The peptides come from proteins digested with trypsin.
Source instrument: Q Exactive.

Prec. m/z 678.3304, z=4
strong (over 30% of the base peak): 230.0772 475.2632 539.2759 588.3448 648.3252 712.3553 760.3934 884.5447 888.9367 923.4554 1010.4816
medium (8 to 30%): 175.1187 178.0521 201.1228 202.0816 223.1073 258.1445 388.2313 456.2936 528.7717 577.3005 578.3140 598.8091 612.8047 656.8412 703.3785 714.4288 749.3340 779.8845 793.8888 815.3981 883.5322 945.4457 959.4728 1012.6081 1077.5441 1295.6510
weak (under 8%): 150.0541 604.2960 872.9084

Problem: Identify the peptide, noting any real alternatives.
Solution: {"NGLHRPVSTDFAQYNSYGDISGGVR": "near certain"}

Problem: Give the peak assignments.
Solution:
| m/z | ion |
|---|---|
| 760.3934 | y8+ |
| 648.3252 | b12++ |
| 475.2632 | y5+ |
| 712.3553 | b13++ |
| 539.2759 | b10++ |
| 588.3448 | y6+ |
| 1010.4816 | y10+ |
| 923.4554 | y9+ |
| 612.8047 | b11++ |
| 175.1187 | y1+ |
| 703.3785 | y7+ |
| 388.2313 | y4+ |
| 1077.5441 | b10+ |
| 1295.6510 | b12+ |
| 202.0816 | internal NS |
| 258.1445 | internal ISG |
| 578.3140 | b5+ |
| 201.1228 | internal IS |
| 793.8888 | b14++ |
| 604.2960 | b11-NH3++ |